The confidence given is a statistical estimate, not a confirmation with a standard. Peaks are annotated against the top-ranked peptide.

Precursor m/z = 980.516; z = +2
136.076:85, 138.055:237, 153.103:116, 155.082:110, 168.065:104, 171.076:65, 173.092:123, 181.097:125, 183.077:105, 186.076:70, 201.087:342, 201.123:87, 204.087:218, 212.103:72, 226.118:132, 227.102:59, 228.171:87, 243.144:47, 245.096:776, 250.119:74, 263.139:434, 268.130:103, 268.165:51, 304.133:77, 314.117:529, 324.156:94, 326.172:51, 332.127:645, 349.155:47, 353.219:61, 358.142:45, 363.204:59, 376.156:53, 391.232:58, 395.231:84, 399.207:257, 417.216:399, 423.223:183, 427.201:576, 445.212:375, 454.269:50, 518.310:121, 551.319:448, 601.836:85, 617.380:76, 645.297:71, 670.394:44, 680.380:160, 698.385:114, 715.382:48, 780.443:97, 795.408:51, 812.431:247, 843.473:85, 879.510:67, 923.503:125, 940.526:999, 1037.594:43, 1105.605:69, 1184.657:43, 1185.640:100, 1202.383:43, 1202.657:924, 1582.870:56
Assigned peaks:
263.139,y2
391.232,y3
780.443,y6
879.510,y7
1105.605,y9
1202.657,y10
601.836,y10 2+
201.087,b2
645.297,b6
1184.657,y10-H2O
1185.640,y10-NH3
1582.870,y14-CH4SO
183.077,b2-H2O
173.092,a2
314.117,internal-PM(ox)S-H2O
324.156,internal-PPE
326.172,internal-PEV
332.127,internal-PM(ox)S
395.231,internal-SIPP
423.223,internal-PPEV
445.212,internal-IPM(ox)S
454.269,internal-PEVK
518.310,internal-KFNK
551.319,internal-PPEVK
698.385,internal-PPEVKF
715.382,internal-PEVKFN
Candidate peptides:
  EAIPM(ox)SIPPEVKFNKPF (99%)
Modified residues: oxidation on M5 | Matched intensity: 47% | Bond coverage: 8 of 16 | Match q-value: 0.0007

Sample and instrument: Sample source (organism): Homo sapiens. Sample details: material: urine; method: CE-MS/MS, Orbitrap Velos, positive mode, HCD. Note that the peptides were measured with no protease digestion.